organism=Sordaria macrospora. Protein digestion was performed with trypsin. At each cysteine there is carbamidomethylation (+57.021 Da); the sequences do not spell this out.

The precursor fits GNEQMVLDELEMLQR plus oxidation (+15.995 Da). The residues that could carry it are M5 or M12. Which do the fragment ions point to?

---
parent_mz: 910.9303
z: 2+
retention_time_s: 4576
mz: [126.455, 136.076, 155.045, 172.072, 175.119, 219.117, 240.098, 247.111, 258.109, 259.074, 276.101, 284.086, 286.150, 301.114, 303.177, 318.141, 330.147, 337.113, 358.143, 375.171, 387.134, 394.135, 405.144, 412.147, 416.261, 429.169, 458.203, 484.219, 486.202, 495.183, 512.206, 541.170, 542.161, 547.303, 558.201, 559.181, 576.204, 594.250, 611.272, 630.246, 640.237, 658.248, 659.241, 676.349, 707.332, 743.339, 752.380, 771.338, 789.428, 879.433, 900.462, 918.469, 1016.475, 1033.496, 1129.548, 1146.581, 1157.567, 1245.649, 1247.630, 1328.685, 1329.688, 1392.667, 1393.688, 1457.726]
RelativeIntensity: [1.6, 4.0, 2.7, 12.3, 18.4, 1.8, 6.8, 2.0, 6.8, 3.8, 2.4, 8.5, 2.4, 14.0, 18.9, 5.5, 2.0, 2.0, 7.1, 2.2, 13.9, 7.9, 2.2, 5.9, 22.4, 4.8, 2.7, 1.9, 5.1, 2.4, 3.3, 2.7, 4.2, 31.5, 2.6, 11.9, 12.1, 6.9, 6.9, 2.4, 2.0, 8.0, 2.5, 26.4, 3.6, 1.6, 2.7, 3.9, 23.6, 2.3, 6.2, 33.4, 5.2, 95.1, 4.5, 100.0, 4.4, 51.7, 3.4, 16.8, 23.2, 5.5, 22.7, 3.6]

The fragment evidence, y8+ at 1033.496, y9+ at 1146.581 and y10+ at 1245.649, agrees with M5 but not with M12. The site is M5, and the peptide is written GNEQM(ox)VLDELEMLQR.

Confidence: 99%
Fragment assignments:
y9+ 1146.581
y8+ 1033.496
y10+ 1245.649
y7+ 918.469
y4+ 547.303
y5+ 676.349
y6+ 789.428
y11-CH4SO+ isotope 1329.688
y3+ 416.261
y2+ 303.177
y1+ 175.119
y11-CH4SO+ 1328.685
b3+ 301.114
int EQM(ox)-H2O 387.134
b2+ 172.072
b5+ 576.204
b5-NH3+ 559.181
b3-NH3+ 284.086
b6-NH3+ 658.248
int EQ-H2O 240.098
int EQ 258.109
y7-H2O+ 900.462
b4-NH3+ 412.147
y8-NH3+ 1016.475
b4+ 429.169
y9-NH3+ 1129.548
b7-NH3+ 771.338
b5-CH4SO+ 512.206
b2-NH3+ 155.045
b5-H2O+ 558.201
y2-NH3+ 286.150
int QM(ox) 276.101
int EQM(ox) 405.144
int QM(ox)V 375.171
int M(ox)V 247.111
int M(ox)V-CO 219.117